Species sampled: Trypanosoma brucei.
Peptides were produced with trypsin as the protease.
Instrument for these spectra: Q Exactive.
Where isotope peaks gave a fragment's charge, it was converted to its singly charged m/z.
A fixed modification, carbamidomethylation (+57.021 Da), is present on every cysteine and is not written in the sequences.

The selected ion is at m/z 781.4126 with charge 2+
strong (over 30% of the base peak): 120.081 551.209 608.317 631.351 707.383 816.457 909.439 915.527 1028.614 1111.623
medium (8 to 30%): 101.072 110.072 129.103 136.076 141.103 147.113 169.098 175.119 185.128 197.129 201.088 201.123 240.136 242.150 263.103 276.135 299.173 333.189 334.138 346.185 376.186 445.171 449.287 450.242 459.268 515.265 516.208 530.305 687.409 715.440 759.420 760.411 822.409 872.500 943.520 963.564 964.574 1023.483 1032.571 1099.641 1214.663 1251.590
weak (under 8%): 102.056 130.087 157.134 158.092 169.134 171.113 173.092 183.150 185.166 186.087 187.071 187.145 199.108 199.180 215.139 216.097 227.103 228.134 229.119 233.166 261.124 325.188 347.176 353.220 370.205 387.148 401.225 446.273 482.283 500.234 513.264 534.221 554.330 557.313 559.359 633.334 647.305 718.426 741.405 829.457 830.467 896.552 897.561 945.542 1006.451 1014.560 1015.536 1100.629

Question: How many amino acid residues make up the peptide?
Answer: Its length is 14 residues.

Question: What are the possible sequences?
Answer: EAFDALVEQIIASR
Confidence: firm, 99%

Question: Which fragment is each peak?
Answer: 120.081 [F immonium]; 915.527 [y_8]; 816.457 [y_7]; 1028.614 [y_9]; 175.119 [y_1]; 201.088 [b_2]; 101.072 [Q immonium]; 687.409 [y_6]; 445.171 [b_4-H2O]; 1099.641 [y_10]; 334.138 [AFD internal]; 333.189 [y_3]; 516.208 [b_5-H2O]; 446.273 [y_4]; 173.092 [a_2]; 102.056 [a_1]; 534.221 [b_5]; 158.092 [y_1-NH3]; 647.305 [b_6]; 559.359 [y_5]

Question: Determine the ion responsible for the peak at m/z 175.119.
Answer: The signal at m/z 175.119 is annotated y_1: the last residue (R), charge 1+.